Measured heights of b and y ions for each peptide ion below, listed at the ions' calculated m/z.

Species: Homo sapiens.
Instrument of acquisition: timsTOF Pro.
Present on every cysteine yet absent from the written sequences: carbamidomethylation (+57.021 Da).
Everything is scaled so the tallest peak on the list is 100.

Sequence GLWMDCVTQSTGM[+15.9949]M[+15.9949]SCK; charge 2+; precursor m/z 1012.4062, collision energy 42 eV
- m=763.290;h=100 [b6]
- m=745.268;h=94 [y6]
- m=688.246;h=78 [y5]
- m=846.315;h=67 [y7]
- m=394.175;h=60 [y3]
- m=357.192;h=59 [b3]
- m=1091.465;h=57 [b9]
- m=963.406;h=53 [b8]
- m=603.260;h=47 [b5]
- m=933.347;h=46 [y8]
- m=488.233;h=42 [b4]
- m=1162.454;h=42 [y10]
- m=1421.553;h=39 [y12]
- m=862.359;h=37 [b7]
- m=1536.580;h=34 [y13]
- m=1261.522;h=20 [y11]
- m=1061.406;h=7 [y9]

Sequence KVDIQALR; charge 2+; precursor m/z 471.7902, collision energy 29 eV
- m=814.478;h=100 [y7]
- m=600.383;h=80 [y5]
- m=343.198;h=53 [b3]
- m=715.410;h=45 [y6]
- m=655.377;h=41 [b6]
- m=359.240;h=39 [y3]
- m=487.299;h=34 [y4]

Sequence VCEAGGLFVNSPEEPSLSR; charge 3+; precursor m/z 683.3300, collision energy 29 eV
- m=834.381;h=100 [b8]
- m=462.267;h=70 [y4]
- m=914.458;h=58 [y8]
- m=933.450;h=53 [b9]
- m=817.405;h=46 [y7]
- m=460.186;h=44 [b4]
- m=1361.670;h=42 [y12]
- m=687.313;h=38 [b7]
- m=559.320;h=38 [y5]
- m=457.733;h=36 [y8 2+]
- m=1001.490;h=36 [y9]
- m=260.106;h=36 [b2]
- m=1047.493;h=31 [b10]
- m=688.362;h=28 [y6]
- m=1115.533;h=12 [y10]

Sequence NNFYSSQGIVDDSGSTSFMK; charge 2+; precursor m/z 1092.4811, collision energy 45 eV
- m=1011.453;h=100 [b9]
- m=1558.705;h=92 [y15]
- m=376.162;h=83 [b3]
- m=700.333;h=83 [y6]
- m=898.369;h=83 [b8]
- m=1340.575;h=74 [b12]
- m=512.254;h=71 [y4]
- m=539.225;h=71 [b4]
- m=1074.441;h=71 [y10]
- m=613.301;h=67 [y5]
- m=713.289;h=66 [b6]
- m=959.414;h=65 [y9]
- m=1343.615;h=63 [y13]
- m=425.222;h=60 [y3]
- m=626.257;h=60 [b5]
- m=841.348;h=47 [b7]
- m=1110.521;h=38 [b10]
- m=1173.509;h=30 [y11]
- m=844.387;h=27 [y8]

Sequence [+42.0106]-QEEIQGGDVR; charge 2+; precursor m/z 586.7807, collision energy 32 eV
- m=744.400;h=100 [y7]
- m=631.316;h=97 [y6]
- m=503.257;h=75 [y5]
- m=389.214;h=59 [y3]
- m=899.374;h=52 [b8]

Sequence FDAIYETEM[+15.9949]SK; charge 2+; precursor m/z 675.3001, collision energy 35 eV
- m=381.180;h=100 [y3]
- m=263.103;h=93 [b2]
- m=611.271;h=70 [y5]
- m=334.140;h=66 [b3]
- m=510.223;h=57 [y4]
- m=903.376;h=56 [y7]
- m=739.330;h=54 [b6]
- m=840.377;h=54 [b7]
- m=1087.498;h=48 [y9]
- m=610.287;h=40 [b5]
- m=1016.461;h=20 [y8]
- m=740.313;h=8 [y6]

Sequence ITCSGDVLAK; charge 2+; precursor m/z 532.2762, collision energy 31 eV
- m=215.139;h=100 [b2]
- m=849.413;h=58 [y8]
- m=602.351;h=42 [y6]
- m=689.383;h=33 [y7]
- m=950.461;h=25 [y9]